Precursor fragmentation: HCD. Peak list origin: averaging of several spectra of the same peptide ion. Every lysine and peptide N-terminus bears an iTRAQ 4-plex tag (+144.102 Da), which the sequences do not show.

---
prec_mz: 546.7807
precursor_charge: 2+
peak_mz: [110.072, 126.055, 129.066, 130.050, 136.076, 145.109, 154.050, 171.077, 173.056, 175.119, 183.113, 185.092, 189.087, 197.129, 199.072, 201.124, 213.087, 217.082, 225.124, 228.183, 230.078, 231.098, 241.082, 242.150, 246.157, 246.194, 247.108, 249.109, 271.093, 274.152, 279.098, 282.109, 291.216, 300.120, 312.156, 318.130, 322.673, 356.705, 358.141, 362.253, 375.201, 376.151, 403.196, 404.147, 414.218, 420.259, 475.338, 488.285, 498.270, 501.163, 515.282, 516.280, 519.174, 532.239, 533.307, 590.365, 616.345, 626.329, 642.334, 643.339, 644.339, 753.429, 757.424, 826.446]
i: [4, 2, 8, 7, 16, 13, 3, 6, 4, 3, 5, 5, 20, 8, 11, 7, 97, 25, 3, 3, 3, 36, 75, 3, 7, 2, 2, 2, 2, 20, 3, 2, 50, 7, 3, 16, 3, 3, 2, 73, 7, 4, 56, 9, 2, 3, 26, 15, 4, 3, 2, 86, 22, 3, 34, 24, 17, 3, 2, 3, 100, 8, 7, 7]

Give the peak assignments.
- y2 +ET, 249.11
- b1 +E, 274.15
- b2 +E, 403.20
- b3 +L, 516.28
- b4 +Q, 644.34
- b5 +I, 757.42
- y2-18, 231.10
- y3-18, 318.13
- b3-18, 498.27
- b4-18, 626.33
- b6-18, 826.45
- a1, 246.16
- a2, 375.20
- a3, 488.29
- a4, 616.35
- whole tag, 145.11

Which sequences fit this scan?
1. EELQISET [confident]